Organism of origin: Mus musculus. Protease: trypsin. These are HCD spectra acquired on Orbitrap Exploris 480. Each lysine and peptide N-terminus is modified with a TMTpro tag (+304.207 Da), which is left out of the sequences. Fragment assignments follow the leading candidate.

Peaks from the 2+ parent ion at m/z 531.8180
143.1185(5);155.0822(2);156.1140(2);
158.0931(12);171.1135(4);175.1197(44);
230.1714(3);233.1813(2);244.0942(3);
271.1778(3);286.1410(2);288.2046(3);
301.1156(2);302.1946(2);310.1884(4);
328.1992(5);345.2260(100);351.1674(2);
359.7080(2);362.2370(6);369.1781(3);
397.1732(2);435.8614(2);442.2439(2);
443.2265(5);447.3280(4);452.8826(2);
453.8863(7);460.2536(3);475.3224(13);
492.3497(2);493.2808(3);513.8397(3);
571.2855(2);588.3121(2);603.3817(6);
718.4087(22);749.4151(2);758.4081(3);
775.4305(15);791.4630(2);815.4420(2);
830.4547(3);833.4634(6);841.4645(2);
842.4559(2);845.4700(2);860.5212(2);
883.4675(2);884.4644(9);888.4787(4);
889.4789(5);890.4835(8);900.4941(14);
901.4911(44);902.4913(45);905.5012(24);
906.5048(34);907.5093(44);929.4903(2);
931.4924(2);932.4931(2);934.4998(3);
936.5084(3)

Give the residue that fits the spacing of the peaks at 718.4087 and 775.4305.
gap=57.0218; residue=glycine (G); residue mass=57.0215

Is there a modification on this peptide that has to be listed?
No, none to report.

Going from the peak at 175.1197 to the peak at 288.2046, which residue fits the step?
For a gap of 113.0849, the match is leucine or isoleucine (L/I), with residue mass 113.0841.

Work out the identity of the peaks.
y(3) = 345.23, y(1) = 175.12, b(4) = 718.41, b(5) = 775.43, b(2) = 475.32, y(1)-NH3 = 158.09, b(1) = 362.24, b(3) = 603.38, y(3)-NH3 = 328.20, y(4)-NH3 = 443.23, int. GL-CO = 143.12, int. GL = 171.11, a(2) = 447.33, y(4) = 460.25, int. QD = 244.09, y(2)-NH3 = 271.18, b(5)-NH3 = 758.41, y(2) = 288.20, y(5) = 588.31, y(4)-H2O = 442.24, int. QDG = 301.12, y(5)-NH3 = 571.29, int. DGL = 286.14

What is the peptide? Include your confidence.
GLQDGLR, probability 99%